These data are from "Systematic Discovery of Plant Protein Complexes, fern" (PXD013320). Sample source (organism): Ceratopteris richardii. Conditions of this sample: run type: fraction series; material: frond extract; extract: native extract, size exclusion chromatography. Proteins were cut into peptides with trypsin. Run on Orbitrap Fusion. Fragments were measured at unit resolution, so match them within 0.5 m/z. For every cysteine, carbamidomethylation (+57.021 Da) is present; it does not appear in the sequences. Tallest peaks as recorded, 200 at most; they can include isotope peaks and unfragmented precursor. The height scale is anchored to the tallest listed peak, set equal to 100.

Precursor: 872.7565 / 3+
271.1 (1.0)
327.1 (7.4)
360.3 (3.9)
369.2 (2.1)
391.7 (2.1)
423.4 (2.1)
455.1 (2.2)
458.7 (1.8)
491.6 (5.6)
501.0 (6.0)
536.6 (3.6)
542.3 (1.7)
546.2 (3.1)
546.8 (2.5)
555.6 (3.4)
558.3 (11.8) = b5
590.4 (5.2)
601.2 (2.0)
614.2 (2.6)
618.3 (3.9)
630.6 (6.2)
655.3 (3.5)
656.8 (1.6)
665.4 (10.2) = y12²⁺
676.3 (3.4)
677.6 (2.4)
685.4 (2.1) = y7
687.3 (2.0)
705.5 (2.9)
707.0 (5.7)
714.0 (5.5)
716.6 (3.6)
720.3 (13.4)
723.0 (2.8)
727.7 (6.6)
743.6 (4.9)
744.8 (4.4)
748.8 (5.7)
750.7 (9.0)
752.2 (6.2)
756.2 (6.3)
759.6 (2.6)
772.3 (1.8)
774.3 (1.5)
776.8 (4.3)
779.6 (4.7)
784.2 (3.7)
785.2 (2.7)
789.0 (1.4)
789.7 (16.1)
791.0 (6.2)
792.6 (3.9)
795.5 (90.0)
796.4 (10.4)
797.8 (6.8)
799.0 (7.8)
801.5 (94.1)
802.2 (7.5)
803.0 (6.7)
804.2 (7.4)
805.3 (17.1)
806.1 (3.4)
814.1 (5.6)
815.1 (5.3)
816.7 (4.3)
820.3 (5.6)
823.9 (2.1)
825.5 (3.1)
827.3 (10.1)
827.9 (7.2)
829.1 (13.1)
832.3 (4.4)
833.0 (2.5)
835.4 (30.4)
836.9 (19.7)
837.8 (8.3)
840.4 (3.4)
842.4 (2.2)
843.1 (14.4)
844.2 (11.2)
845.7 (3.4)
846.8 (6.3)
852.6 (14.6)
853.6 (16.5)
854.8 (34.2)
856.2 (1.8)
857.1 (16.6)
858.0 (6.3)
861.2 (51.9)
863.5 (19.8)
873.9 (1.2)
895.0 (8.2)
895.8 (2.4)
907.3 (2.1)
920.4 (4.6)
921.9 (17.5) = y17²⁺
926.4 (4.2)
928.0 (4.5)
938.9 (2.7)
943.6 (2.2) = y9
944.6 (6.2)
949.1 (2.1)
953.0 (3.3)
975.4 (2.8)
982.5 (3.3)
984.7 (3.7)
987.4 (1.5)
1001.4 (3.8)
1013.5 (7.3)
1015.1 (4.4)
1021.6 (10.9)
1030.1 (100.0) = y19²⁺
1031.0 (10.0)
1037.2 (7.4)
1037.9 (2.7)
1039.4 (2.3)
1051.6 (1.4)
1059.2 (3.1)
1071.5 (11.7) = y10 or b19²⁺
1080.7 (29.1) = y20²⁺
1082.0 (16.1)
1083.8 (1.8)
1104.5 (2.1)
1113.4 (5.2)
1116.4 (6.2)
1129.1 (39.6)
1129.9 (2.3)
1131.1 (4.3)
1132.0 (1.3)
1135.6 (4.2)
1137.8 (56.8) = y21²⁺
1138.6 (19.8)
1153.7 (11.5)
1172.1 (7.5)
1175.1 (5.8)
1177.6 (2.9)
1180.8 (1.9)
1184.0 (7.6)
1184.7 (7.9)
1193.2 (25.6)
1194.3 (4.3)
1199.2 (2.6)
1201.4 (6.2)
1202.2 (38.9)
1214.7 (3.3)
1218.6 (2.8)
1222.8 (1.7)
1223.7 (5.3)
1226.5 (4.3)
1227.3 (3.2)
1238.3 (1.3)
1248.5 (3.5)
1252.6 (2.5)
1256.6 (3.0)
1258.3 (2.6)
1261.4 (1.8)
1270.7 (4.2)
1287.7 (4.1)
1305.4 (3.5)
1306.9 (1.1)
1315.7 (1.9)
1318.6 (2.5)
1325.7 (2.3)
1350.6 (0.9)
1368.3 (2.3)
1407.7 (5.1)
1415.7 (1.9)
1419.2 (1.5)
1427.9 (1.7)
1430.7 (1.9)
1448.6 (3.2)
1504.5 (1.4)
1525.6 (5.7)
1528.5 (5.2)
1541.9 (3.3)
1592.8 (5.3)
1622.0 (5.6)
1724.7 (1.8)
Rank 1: DVQNTSEELDGVEEKEELPASAVK - 0.90
PTMs: none
Formula: C109H178N28O46
Precursor error: +1.0 ppm
Matched intensity: 17%
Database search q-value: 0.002
From protein: AIG1-type G domain-containing protein (KP509_01G052900, A0A8T2VGX8)
Location: 472-495
Species: Ceratopteris richardii
Neutral mass: 2615.248 Da
Order not shown by the fragments: D1-Q3, S6-E7, E8-V12, E13-K15, L18-K24